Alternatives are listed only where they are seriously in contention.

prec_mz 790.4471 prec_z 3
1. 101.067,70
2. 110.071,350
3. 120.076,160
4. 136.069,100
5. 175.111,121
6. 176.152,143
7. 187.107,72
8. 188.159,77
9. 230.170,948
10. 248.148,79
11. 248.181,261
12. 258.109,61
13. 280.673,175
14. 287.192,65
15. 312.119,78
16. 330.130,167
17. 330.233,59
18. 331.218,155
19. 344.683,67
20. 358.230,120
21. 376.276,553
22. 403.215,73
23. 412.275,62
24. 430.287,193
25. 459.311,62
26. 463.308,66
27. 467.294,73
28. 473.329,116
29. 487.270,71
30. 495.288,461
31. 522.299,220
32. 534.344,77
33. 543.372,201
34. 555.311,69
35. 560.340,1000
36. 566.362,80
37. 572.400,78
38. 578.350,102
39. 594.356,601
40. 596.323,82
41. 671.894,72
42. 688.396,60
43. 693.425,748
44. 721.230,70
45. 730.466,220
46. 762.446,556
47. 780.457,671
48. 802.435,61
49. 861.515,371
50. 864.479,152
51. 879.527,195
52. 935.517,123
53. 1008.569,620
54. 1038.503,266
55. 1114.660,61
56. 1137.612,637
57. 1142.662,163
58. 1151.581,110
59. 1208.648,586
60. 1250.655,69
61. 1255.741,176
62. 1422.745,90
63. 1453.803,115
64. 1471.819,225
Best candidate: [+229.1629]-QHVVSVEEALLATGQW[+15.9949]K[+229.1629]
Certainty: strong, 90%
Modifications: a TMT 6/10/11-plex tag on the N-terminus, oxidation on W16 and a TMT 6/10/11-plex tag on K17
Theoretical neutral mass: 2368.3156 Da
Intensity explained: 68%
Cleavages seen: 13 of 16
Taxon: Homo sapiens
Observed mass: 2368.319 Da
Residues whose order the peaks leave open: T13-Q15
Peak assignments: [(110.071, "immonium H"), (187.107, "internal VS"), (230.170, "cleaved tag"), (248.148, "b2++"), (312.119, "internal EEA-H2O"), (330.130, "internal EEA"), (330.233, "a1"), (358.230, "b1"), (376.276, "y1"), (467.294, "a2"), (495.288, "b2"), (560.340, "y2-H2O"), (566.362, "a3"), (578.350, "y2"), (594.356, "b3"), (688.396, "y3-H2O"), (693.425, "b4"), (762.446, "b5-H2O"), (780.457, "b5"), (861.515, "b6-H2O"), (864.479, "y5"), (879.527, "b6"), (935.517, "y6"), (1008.569, "b7"), (1137.612, "b8"), (1208.648, "b9")]

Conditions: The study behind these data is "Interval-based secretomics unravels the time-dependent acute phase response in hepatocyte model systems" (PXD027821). Taxon: Homo sapiens. Experimental condition: material: secretome (cell culture supernatant). Cleaved with trypsin. For these measurements the instrument was Q Exactive.